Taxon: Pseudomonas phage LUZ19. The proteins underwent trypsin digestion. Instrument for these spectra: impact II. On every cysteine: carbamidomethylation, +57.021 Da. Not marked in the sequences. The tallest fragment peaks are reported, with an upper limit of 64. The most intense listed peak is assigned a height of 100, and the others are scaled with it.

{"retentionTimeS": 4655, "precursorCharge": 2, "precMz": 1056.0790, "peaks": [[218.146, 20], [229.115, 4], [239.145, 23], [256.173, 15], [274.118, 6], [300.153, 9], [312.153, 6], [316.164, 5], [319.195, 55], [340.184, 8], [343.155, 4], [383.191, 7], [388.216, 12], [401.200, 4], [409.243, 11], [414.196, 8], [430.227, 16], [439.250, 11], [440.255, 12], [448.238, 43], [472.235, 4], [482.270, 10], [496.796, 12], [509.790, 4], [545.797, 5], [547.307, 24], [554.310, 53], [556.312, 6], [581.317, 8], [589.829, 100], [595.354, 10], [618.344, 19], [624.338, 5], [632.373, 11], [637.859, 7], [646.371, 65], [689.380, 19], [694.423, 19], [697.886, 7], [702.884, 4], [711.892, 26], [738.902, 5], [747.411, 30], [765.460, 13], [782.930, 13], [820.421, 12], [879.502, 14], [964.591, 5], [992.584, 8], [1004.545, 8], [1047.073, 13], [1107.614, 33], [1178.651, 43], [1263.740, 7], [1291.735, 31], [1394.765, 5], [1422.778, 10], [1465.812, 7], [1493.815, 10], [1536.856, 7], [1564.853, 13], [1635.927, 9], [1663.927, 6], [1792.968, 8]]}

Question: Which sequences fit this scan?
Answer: VRPELVANLDALMAAVETAK (0.99)

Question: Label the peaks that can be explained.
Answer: 218.146 y2 | 256.173 b2 | 300.153 LDA internal | 319.195 y3 | 340.184 PEL internal | 401.200 AVET internal | 414.196 ANLD internal | 430.227 y4-H2O | 448.238 y4 | 482.270 b4 | 545.797 b10-NH3 2+ | 547.307 y5 | 554.310 b10 2+ | 581.317 b11-NH3 2+ | 589.829 b11 2+ | 595.354 b5 | 618.344 y6 | 624.338 PELVAN internal | 637.859 b12-NH3 2+ | 646.371 b12 2+ | 689.380 y7 | 694.423 b6 | 702.884 b13-H2O 2+ | 711.892 b13 2+ | 738.902 b14-NH3 2+ | 747.411 b14 2+ | 765.460 b7 | 782.930 b15 2+ | 820.421 y8 | 879.502 b8 | 964.591 a9 | 992.584 b9 | 1004.545 y10 | 1047.073 parent-H2O 2+ | 1107.614 b10 | 1178.651 b11 | 1263.740 a12 | 1291.735 b12 | 1422.778 b13 | 1465.812 a14 | 1493.815 b14 | 1536.856 a15 | 1564.853 b15 | 1635.927 a16 | 1663.927 b16 | 1792.968 b17

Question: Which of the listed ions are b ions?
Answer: b2, b4, b5, b6, b7, b8, b9, b10, b11, b12, b13, b14, b15, b16 and b17.

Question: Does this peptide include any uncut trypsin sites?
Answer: It has none.